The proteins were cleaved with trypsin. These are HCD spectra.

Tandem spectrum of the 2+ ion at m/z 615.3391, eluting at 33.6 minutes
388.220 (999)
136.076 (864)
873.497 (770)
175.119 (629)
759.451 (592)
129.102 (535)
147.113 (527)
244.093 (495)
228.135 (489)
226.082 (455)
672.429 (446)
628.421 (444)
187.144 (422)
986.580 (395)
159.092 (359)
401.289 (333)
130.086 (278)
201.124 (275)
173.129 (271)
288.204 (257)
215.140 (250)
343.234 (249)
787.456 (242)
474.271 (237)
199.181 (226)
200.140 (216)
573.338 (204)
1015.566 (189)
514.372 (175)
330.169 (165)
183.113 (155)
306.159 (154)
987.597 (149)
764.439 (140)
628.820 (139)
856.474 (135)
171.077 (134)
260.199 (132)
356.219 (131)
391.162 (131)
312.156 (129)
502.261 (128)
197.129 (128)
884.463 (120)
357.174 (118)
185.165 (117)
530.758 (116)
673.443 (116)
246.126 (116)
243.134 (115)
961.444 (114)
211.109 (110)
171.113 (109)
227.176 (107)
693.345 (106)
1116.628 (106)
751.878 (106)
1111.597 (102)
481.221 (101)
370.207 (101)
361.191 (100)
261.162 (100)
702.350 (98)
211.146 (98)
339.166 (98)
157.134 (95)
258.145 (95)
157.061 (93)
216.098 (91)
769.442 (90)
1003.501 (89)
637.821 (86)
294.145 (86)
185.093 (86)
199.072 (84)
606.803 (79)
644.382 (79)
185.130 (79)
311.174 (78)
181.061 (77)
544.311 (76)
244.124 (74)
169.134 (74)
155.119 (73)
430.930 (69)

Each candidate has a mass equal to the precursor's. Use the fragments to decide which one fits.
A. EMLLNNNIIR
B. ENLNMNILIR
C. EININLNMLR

B, namely ENLNMNILIR. Counting the matched b and y ions gives 3 for A, 10 for B and 5 for C.

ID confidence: very high
Peak annotations: y1 = 175.119, a2 = 216.098, b2-H2O = 226.082, b2 = 244.093, y2 = 288.204, b3-H2O = 339.166, b3 = 357.174, y3 = 401.289, y4 = 514.372, y5 = 628.421, y6 = 759.451, y7-NH3 = 856.474, y7 = 873.497, y8 = 986.580